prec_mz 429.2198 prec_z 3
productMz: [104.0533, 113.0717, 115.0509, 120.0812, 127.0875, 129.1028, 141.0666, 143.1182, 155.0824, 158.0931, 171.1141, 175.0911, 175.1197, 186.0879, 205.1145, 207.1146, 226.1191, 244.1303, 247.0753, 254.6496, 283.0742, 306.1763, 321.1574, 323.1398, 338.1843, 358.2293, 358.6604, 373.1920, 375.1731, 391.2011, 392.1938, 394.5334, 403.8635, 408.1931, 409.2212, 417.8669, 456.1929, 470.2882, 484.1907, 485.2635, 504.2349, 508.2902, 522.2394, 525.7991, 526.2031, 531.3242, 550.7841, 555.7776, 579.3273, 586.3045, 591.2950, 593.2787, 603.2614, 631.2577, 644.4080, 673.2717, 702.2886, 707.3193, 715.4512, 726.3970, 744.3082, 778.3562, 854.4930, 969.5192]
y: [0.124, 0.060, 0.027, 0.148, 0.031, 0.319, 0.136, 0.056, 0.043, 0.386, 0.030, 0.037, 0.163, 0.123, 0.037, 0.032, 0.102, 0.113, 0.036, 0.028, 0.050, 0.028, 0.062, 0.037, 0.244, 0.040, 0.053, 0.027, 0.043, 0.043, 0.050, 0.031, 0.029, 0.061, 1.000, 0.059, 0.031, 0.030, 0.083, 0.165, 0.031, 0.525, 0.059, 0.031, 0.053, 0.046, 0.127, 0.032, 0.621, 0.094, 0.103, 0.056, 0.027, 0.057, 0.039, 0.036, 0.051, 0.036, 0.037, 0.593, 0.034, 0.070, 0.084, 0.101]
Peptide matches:
#1 NAMDKFAVAYR (0.99)
Elemental formula: C57H88N16O16S
Calculated monoisotopic mass: 1284.6285 Da
Precursor mass error: +7.1 ppm
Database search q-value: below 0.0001
Protein match: Iron-sulfur cluster-binding protein (DVU_3033, Q726S3)
Protein positions: 25-35
Observed mass: 1284.638 Da
Stretches of unproven order: none
Identified fragments: y(3) (409.2212) | y(5) (579.3273) | y(6) (726.3970) | y(4) (508.2902) | a(2) (158.0931) | y(2) (338.1843) | y(8)^2+ (485.2635) | y(1) (175.1197) | Imm-F (120.0812) | y(9)^2+ (550.7841) | Imm-M (104.0533) | b(2) (186.0879) | internal DK (244.1303) | y(8) (969.5192) | y(10)^2+ (586.3045) | y(7) (854.4930) | b(7) (778.3562) | y(2)-NH3 (321.1574) | internal MDKF (522.2394) | internal AV-CO (143.1182) | y(3)-NH3 (392.1938) | y(10)^3+ (391.2011) | internal MDK (375.1731) | y(3)^2+ (205.1145) | b(6) (707.3193) | internal MD (247.0753) | internal AV (171.1141) | y(4)^2+ (254.6496)

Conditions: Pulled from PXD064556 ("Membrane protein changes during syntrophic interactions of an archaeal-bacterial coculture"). The study's record names Nitratidesulfovibrio vulgaris str. Hildenborough and Methanococcus maripaludis S2. Experimental condition: material: whole cells; medium: CCMA medium, anaerobic, 37 °C; time: stationary phase. Digestion: trypsin. Which instrument and fragmentation? Orbitrap Exploris 480 and HCD.